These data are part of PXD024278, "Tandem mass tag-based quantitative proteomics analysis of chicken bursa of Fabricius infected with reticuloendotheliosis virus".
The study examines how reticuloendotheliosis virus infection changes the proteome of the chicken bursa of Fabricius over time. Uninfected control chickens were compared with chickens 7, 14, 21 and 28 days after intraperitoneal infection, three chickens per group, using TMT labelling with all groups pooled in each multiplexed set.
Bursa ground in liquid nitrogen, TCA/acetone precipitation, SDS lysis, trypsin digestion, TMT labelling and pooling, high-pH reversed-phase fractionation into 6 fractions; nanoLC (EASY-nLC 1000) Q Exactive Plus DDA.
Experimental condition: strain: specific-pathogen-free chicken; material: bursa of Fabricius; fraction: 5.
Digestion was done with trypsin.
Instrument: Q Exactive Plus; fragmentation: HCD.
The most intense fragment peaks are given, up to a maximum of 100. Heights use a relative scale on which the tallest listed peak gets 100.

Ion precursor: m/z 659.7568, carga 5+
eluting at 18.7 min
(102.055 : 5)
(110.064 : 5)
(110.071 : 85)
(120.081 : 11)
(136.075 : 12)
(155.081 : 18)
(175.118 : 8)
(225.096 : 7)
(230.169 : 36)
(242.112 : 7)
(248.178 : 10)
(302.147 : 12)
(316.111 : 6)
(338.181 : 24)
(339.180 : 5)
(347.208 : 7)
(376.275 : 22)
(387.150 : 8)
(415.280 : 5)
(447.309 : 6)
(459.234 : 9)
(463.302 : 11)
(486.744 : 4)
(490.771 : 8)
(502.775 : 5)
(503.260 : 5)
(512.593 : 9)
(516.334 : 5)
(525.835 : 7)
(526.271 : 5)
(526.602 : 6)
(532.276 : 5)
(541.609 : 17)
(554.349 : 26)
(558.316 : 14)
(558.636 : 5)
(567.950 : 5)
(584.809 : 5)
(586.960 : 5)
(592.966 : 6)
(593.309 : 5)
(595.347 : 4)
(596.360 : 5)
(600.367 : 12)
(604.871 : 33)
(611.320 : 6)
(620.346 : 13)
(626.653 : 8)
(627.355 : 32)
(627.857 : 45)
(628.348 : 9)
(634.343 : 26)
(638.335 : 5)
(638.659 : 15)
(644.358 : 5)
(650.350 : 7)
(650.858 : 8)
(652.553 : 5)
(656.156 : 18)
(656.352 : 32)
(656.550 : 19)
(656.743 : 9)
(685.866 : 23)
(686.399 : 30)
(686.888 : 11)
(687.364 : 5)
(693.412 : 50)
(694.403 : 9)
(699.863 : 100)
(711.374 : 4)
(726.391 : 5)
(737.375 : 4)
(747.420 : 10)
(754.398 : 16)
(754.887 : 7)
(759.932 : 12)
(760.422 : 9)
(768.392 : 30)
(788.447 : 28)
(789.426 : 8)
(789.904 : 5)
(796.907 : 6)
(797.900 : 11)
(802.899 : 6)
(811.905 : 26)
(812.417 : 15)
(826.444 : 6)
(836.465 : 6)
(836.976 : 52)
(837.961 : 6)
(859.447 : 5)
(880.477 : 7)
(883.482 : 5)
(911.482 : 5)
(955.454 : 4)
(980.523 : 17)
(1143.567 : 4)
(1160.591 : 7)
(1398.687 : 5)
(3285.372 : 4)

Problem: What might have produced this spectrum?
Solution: [+229.1629]-AQEEERPVVMHSPGFYTGK[+229.1629]PGYK[+229.1629]
Certainty: 99%

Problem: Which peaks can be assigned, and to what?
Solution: 102.055 [immonium E], 110.071 [immonium H], 120.081 [immonium F], 136.075 [immonium Y], 155.081 [int. PG], 225.096 [int. HS], 230.169 [tag ion], 242.112 [int. SPG], 302.147 [int. PGF], 347.208 [y4++], 376.275 [y1+], 387.150 [int. QEE], 486.744 [b6++], 512.593 [b11+++], 516.334 [int. TGK[+229.1629]], 525.835 [y5++], 526.271 [b7-H2O++], 541.609 [b12+++], 554.349 [y6++], 558.316 [b3+], 584.809 [b8++], 592.966 [b14+++], 596.360 [y3+], 604.871 [y7++], 634.343 [b9++], 656.156 [precursor-H2O^5], 656.352 [precursor-NH3^5], 656.550 [precursor-NH3^5 13C], 686.399 [y8++], 693.412 [y4+], 699.863 [b10++], 759.932 [y9++], 768.392 [b11++], 788.447 [y10++], 802.899 [b12-H2O++], 811.905 [b12++], 836.976 [y11++], 880.477 [y12++], 955.454 [b6-NH3+]